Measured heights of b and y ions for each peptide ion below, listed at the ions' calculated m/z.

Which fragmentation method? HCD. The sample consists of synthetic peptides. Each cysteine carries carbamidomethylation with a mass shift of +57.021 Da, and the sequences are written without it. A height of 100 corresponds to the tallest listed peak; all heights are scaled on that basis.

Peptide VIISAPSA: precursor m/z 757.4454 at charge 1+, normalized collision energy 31
177.087 5 y2
213.160 50 b2
274.140 100 y3
326.244 10 b3
345.177 12 y4
413.276 9 b4
484.313 6 b5

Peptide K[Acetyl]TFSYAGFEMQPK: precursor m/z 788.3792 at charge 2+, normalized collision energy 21
147.113 2 y1
244.166 73 y2
272.160 56 b2
372.224 11 y3
419.229 31 b3
503.265 10 y4
506.261 20 b4
632.307 16 y5
652.803 4 y11++
669.324 15 b5
703.326 2 y12++
740.361 19 b6
779.376 98 y6
797.383 3 b7
836.397 73 y7
907.434 92 y8
944.451 4 b8
1070.498 55 y9
1073.494 4 b9
1157.530 62 y10
1204.534 4 b10
1304.598 100 y11
1332.593 30 b11
1405.646 15 y12

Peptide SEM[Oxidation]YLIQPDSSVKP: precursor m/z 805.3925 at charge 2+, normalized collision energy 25
116.071 7 y1
217.082 5 b2
244.166 33 y2
343.234 2 y3
364.117 36 b3
430.266 6 y4
517.298 8 y5
527.181 40 b4
632.325 2 y6
640.265 67 b5
697.355 15 y12++
729.378 100 y7
753.349 43 b6
857.436 55 y8
881.407 22 b7
970.520 80 y9
1083.604 32 y10
1180.519 2 b10
1246.668 22 y11
1267.551 1 b11
1366.620 4 b12
1393.703 2 y12

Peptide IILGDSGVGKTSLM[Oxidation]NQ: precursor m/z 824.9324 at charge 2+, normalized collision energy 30
147.076 19 y1
227.175 100 b2
261.119 27 y2
340.259 10 b3
397.281 5 b4
408.155 14 y3
512.308 5 b5
521.239 3 y4
599.340 2 b6
608.271 1 y5
655.306 1 y13++
656.361 5 b7
709.319 4 y6
711.848 6 y14++
751.898 2 b15++
755.430 6 b8
768.390 1 y15++
812.451 2 b9
837.413 5 y7
894.435 35 y8
993.503 7 y9
1041.594 2 b11
1050.525 16 y10
1128.626 3 b12
1137.557 15 y11
1241.710 3 b13
1252.584 7 y12
1309.605 24 y13
1388.745 3 b14
1422.689 16 y14
1502.788 2 b15

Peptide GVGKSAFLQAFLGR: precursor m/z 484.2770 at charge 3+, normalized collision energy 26
157.097 9 b2
175.119 3 y1
232.140 17 y2
246.650 4 y4++
282.169 1 y5++
324.179 2 b7++
342.214 2 b4
345.224 24 y3
346.198 1 y6++
380.721 7 b8++
402.740 2 y7++
429.246 1 b5
444.751 7 b9++
480.269 4 b10++
492.293 57 y4
500.283 6 b6
563.330 100 y5
619.356 3 y11++
647.351 67 b7
647.867 17 y12++
691.389 39 y6
760.435 30 b8
804.473 4 y7
888.494 4 b9
951.541 1 y8
959.531 5 b10
1109.610 2 y10

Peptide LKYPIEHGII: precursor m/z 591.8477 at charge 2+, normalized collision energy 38
132.102 9 y1
242.186 100 b2
245.186 5 y2
302.207 1 y3
389.727 8 y7++
405.250 93 b3
439.266 82 y4
441.248 4 b7++
469.758 8 b8++
502.302 2 b4
568.309 20 y5
681.393 6 y6
744.429 1 b6
778.446 58 y7
938.509 4 b8
941.509 31 y8
1069.604 2 y9

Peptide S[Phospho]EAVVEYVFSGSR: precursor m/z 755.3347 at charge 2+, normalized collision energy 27
175.119 4 y1
297.048 13 b2
319.172 7 y3
368.085 62 b3
406.204 13 y4
467.154 26 b4
553.273 28 y5
566.222 6 b5
571.796 3 y10++
652.341 27 y6
815.405 35 y7
944.447 66 y8
1043.516 100 y9
1142.584 39 y10
1213.621 6 y11

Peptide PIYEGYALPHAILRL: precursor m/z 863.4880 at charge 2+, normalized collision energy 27
132.102 3 y1
211.144 22 b2
288.203 5 y2
374.207 17 b3
401.287 7 y3
503.250 19 b4
514.371 6 y4
560.271 9 b5
585.408 6 y5
722.467 4 y6
723.335 13 b6
758.420 33 y13++
794.372 22 b7
814.962 7 y14++
819.520 100 y7
907.456 16 b8
932.604 22 y8
1003.641 27 y9
1141.568 4 b10
1166.704 8 y10
1212.605 3 b11
1223.726 29 y11
1352.769 17 y12
1515.832 21 y13

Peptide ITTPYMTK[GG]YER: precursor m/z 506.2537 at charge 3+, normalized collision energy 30
175.119 8 y1
215.139 16 b2
304.162 8 y2
355.185 3 y4++
405.709 6 y5++
467.225 24 y3
471.229 4 y6++
552.761 7 y7++
576.303 1 b5
601.287 100 y8++
651.811 30 y9++
671.821 2 b10++
707.343 1 b6
709.363 16 y4
810.410 34 y5
941.451 33 y6
1104.514 21 y7
1201.567 14 y8

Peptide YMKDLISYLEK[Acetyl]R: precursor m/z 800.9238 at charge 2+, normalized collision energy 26
175.119 6 y1
295.111 7 b2
345.224 12 y2
423.206 6 b3
474.267 10 y3
538.233 23 b4
587.351 12 y4
651.317 30 b5
653.872 91 y10++
719.392 18 y11++
750.414 21 y5
764.401 35 b6
837.446 100 y6
851.433 8 b7
950.531 51 y7
1014.496 5 b8
1063.615 27 y8
1127.581 4 b9
1178.642 54 y9
1256.623 4 b10
1306.737 17 y10
1426.729 3 b11

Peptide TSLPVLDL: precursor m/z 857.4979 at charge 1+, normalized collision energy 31
132.102 2 y1
189.087 3 b2
247.129 9 y2
302.171 7 b3
360.213 22 y3
399.224 16 b4
459.281 2 y4
498.292 19 b5
556.334 100 y5
611.376 4 b6
669.418 10 y6